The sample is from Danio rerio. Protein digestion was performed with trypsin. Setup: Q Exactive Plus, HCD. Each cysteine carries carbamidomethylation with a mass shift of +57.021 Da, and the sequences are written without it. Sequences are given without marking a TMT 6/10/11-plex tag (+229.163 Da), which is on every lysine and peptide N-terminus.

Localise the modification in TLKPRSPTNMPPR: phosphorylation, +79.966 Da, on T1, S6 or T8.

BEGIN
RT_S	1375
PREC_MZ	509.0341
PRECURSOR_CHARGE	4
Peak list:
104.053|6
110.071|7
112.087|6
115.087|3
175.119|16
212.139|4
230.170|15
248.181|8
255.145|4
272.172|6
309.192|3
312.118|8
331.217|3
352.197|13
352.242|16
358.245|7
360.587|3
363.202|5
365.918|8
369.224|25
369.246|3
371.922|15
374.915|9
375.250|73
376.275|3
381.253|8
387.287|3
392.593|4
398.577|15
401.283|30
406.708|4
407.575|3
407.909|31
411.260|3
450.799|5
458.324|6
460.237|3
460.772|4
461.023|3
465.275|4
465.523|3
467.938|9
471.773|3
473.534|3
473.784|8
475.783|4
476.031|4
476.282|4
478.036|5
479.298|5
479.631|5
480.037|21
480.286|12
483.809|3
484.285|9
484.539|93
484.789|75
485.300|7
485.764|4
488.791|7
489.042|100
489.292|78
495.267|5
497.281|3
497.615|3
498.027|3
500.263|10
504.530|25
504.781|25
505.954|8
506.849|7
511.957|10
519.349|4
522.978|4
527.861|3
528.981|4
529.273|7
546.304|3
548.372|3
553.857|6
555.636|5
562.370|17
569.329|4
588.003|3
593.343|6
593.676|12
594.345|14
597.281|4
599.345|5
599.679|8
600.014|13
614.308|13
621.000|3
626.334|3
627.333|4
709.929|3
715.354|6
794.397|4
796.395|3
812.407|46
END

Looking at b6(3+) at 407.909, y6 at 715.354 and y7 at 812.407, the match is with S6, not with T8. Agreement with b5(3+) at 352.242, b3(2+) at 401.283 and b5(2+) at 527.861 is found for S6 but not for T1. The site turns out to be S6: TLKPRS[+79.9663]PTNMPPR.

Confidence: near certain, 99%
Interpreted peaks: y1 = 175.119, y2 = 272.172, y3 = 369.224, y4 = 500.263, y5 = 614.308, y6 = 715.354, y7 = 812.407, y7(2+) = 406.708, b1 = 331.217, b3(2+) = 401.283, b5(2+) = 527.861, b5(3+) = 352.242, b6(3+) = 407.909, b9(3+) = 511.957, b10(3+) = 555.636, y2-NH3 = 255.145, y3-NH3 = 352.197, y5-NH3 = 597.281, y7-H2O = 794.397, b5-NH3(2+) = 519.349, b6-H3PO4(2+) = 562.370, precursor-H3PO4(4+) = 484.539, precursor-H2O(4+) = 504.530, precursor-NH3(4+) = 504.781, imm(M) = 104.053, imm(R-NH3) = 112.087, intact tag = 230.170, precursor-H3PO4(4+)+i = 484.789